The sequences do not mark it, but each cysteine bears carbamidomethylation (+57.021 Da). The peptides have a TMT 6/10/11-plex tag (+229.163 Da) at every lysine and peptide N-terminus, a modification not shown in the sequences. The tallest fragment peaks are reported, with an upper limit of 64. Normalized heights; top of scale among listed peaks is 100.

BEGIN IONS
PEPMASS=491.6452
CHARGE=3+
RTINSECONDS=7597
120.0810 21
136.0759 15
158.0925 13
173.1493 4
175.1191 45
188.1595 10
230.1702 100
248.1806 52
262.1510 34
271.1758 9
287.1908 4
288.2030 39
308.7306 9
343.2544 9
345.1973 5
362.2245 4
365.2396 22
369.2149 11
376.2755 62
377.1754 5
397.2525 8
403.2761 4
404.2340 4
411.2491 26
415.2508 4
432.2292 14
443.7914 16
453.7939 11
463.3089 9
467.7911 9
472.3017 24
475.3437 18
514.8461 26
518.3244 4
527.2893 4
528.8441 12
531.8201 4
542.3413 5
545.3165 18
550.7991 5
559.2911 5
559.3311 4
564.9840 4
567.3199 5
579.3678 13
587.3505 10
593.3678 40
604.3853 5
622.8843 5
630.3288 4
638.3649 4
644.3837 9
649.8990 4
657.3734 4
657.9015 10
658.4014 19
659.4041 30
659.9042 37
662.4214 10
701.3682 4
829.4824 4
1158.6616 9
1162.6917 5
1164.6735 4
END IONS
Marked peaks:
175.1191  y1
288.2030  y2
587.3505  y5
829.4824  y7
287.1908  b1
443.7914  b4^2
472.3017  b5^2
528.8441  b6^2
593.3678  b7^2
158.0925  y1-NH3
271.1758  y2-NH3
230.1702  tag ion
Sequence: GKLEGLELR
Conf.: secure, 99%
Mods: only the fixed ones | Calculated mass: 1471.9128 Da | Precursor error: +0.7 ppm | Matched intensity: 33% | Bonds covered: 7 of 8 | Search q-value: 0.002 | Protein: Leucine zipper putative tumor suppressor 1 (LZTS1, Q9Y250) | Location: 424-432 | Taxon: Homo sapiens | Neutral mass: 1471.914 Da

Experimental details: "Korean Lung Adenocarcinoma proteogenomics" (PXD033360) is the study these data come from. Sample from Homo sapiens. Sample details: material: lung tissue; clinical group: never-smoker lung adenocarcinoma without EGFR or ALK alteration; extract: tryptic peptides, high-pH reversed-phase fraction, global proteome; fraction: 8. The protease used was trypsin. Data were collected with HCD fragmentation on Q Exactive.